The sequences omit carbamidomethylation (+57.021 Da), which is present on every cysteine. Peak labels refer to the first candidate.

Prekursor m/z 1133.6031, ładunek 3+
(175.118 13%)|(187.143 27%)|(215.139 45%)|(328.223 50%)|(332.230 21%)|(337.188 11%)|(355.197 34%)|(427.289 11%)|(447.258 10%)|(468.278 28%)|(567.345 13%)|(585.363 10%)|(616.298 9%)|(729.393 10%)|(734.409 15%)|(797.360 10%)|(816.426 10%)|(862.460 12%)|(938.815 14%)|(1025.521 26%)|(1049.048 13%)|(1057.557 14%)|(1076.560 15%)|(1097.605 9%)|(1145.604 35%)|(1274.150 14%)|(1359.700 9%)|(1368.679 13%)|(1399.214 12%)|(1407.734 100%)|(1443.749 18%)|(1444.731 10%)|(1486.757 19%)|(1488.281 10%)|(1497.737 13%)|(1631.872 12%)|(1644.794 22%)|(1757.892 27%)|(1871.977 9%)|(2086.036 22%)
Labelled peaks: 332.230: y3+, 447.258: y4+, 734.409: y7+, 862.460: y8+, 1025.521: y9+, 1368.679: y12+, 1497.737: y13+, 1644.794: y14+, 1757.892: y15+, 2086.036: y19+, 1274.150: y23++, 1407.734: y26++, 1486.757: y28++, 215.139: b2+, 328.223: b3+, 427.289: b4+, 585.363: b6+, 1399.214: y26-NH3++, 567.345: b6-H2O+, 187.143: a2+, 355.197: internal-VSAP
Putative peptide: TLLVSAPGLGQYISGAILFEETLYQSTVDGKK
Certainty: probable, 90%
Alternatives: n/a
Mods: none | Elemental formula: C155H248N36O49 | Precursor error: -4.3 ppm | Intensity explained: 67% | Bonds covered: 15 of 31 | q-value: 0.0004 | From protein: Fructose-bisphosphate aldolase (LOC104238386, A0A1U7XN34) | Protein positions: 97-128 | Order not fixed by the main ion series: T1-L2, S5-A6, P7-L9, G10-I13, S14-I17, E21-L23, S26-V28, G30-K32

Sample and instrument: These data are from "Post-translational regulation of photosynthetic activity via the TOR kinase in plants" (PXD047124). Organism of origin: Nicotiana benthamiana. The protein sample was treated with trypsin for digestion. The peptide ions were fragmented by HCD; the mass spectrometer was Q Exactive.